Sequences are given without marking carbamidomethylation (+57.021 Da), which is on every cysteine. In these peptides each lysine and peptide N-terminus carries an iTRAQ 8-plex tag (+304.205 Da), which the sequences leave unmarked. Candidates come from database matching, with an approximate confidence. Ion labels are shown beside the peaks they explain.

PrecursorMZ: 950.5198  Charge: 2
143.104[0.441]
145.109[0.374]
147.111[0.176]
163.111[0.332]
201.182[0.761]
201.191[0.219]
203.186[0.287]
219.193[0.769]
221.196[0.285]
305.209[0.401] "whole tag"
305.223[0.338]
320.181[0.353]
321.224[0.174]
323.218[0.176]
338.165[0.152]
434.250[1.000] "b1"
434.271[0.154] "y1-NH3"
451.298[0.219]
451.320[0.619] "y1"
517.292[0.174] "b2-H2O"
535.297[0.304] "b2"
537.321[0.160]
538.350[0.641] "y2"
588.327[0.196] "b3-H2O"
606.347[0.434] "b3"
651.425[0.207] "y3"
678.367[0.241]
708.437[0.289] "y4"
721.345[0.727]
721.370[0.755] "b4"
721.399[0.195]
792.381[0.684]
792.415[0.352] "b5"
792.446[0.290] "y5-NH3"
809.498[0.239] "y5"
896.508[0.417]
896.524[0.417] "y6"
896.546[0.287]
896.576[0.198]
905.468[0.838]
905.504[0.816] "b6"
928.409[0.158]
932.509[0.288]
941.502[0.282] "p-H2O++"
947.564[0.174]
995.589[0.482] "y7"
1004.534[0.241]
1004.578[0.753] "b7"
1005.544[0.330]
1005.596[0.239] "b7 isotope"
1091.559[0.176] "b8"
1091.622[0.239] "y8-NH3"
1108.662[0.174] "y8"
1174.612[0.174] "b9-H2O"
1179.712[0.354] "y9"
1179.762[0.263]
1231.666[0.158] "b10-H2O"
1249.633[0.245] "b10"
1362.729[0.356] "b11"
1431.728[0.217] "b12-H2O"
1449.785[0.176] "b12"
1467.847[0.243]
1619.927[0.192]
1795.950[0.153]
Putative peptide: ETADALVSTGLSK (near certain, 99%)
Mods: only the fixed ones; Mass error: -27.6 ppm; Matched intensity: 51%; Bond coverage: 12 of 12; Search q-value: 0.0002

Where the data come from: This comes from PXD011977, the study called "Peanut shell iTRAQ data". organism=Arachis hypogaea. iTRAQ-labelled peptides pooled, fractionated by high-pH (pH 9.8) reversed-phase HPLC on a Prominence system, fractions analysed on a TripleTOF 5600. Conditions of this sample: run type: fraction series; material: shell; extract: high-pH reversed-phase peptide fraction; itraq channels: mixed treatment conditions. The digesting enzyme was trypsin. MS instrument: TripleTOF 5600.